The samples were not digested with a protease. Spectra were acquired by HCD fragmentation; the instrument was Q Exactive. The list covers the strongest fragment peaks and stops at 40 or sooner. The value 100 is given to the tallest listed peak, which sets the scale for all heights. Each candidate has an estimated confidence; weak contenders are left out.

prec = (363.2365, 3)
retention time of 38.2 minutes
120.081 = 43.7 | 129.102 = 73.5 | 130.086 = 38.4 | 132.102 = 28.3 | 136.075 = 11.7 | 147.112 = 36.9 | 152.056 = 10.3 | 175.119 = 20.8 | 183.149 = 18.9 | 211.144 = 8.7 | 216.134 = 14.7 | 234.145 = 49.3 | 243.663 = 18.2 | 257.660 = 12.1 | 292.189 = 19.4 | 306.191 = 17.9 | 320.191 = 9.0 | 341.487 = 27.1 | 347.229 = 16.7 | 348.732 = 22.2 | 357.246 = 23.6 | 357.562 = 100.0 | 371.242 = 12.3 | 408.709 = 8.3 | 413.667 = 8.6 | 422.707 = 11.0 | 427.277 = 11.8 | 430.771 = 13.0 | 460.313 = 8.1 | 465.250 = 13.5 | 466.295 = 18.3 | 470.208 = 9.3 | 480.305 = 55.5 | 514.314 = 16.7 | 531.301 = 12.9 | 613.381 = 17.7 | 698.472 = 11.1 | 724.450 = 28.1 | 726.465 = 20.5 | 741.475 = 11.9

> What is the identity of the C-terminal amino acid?
Lysine, K.

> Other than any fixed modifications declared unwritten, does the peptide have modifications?
No modification to report.

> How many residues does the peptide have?
9 residues.

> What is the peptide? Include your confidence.
KVRFPLISK
Match confidence: high

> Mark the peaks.
| m/z | ion |
|---|---|
| 120.081 | imm F |
| 129.102 | y1-H2O+ |
| 130.086 | y1-NH3+ |
| 147.112 | y1+ |
| 211.144 | b2-NH3+ |
| 216.134 | y2-H2O+ |
| 234.145 | y2+ |
| 257.660 | b4-NH3++ |
| 306.191 | b5-NH3++ |
| 347.229 | y3+ |
| 357.562 | precursor-NH3+++ |
| 371.242 | b6++ |
| 430.771 | y7++ |
| 460.313 | y4+ |
| 480.305 | y8++ |
| 514.314 | b4-NH3+ |
| 724.450 | b6-NH3+ |
| 741.475 | b6+ |

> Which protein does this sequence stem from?
Kelch-like protein 7 (KLHL7, Q8IXQ5), residues 232 to 240.